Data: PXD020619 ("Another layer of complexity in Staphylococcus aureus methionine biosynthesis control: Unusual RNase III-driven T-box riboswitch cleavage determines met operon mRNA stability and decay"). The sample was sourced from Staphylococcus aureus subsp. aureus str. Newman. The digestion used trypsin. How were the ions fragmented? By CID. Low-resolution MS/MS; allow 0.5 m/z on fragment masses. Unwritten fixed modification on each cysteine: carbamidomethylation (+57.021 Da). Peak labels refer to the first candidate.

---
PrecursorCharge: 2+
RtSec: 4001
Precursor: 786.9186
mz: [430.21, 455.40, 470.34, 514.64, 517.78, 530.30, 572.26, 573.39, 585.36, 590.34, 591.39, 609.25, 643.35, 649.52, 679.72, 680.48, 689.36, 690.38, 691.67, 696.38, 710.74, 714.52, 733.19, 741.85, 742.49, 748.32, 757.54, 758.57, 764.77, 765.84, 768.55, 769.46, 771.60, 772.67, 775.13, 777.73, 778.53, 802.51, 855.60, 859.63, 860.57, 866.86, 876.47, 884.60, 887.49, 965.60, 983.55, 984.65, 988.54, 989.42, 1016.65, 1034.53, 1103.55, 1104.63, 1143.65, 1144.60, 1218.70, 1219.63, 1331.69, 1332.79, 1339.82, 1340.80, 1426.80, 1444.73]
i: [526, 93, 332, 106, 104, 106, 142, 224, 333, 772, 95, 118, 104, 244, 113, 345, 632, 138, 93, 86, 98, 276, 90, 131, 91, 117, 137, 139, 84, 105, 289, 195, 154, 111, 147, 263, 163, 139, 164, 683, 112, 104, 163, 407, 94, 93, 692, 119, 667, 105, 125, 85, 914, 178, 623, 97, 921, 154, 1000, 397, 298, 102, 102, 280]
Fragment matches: 590.34: y(5), 689.36: y(6) +V, 802.51: y(7) +I, 859.63: y(8) +G, 988.54: y(9) +E, 1103.55: y(10) +D, 1218.70: y(11) +D, 1331.69: y(12) +I, 1444.73: y(13) +I, 470.34: b(4), 585.36: b(5) +D, 884.60: b(8) +EGI, 983.55: b(9) +V, 1143.65: b(10) +C, 1339.82: b(12) +PV, 1426.80: b(13) +S, 696.38: b(6)-18, 965.60: b(9)-18, 430.21: y(4) or y(8)^2, 591.39: y(5) M+1, 690.38: y(6) M+1, 860.57: y(8) M+1, 984.65: b(9) M+1, 989.42: y(9) M+1, 1104.63: y(10) M+1, 1144.60: b(10) M+1, 1219.63: y(11) M+1, 1332.79: y(12) M+1, 1340.80: b(12) M+1
Candidate: KIIDDEGIVCPVSK
Reliability: 0.99
Competing matches: none found
Error: -0.2 ppm
Share of listed intensity explained: 68%
From protein: Glycine--tRNA ligase (glyQS, A6QHA8)
Residues: 128-141
Precursor neutral mass: 1571.823 Da
Order not fixed by the main ion series: P11-V12